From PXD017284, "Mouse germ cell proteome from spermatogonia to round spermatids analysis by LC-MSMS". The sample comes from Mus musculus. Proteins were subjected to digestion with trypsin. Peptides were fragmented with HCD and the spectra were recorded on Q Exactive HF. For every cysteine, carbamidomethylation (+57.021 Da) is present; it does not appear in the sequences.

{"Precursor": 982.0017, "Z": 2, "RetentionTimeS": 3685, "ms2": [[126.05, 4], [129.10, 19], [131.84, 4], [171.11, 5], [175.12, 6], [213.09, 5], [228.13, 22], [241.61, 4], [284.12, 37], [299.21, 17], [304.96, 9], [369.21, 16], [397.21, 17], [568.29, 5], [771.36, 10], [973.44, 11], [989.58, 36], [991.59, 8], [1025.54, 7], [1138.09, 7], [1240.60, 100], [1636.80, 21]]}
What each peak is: 175.12 [y1], 771.36 [y7], 973.44 [y9], 1240.60 [y12], 1636.80 [y16], 171.11 [b2], 228.13 [b3], 213.09 [int(PD)], 284.12 [int(PDA)], 369.21 [int(PAVT)], 397.21 [int(PDAL)]
Proposed peptide: LGGVPDALPAVTTPGPQCGR (prob. 90%)
Chemical formula: C84H139N25O27S
Monoisotopic mass: 1961.9993 Da
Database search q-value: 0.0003
Organism: Mus musculus
Precursor neutral mass: 1961.989 Da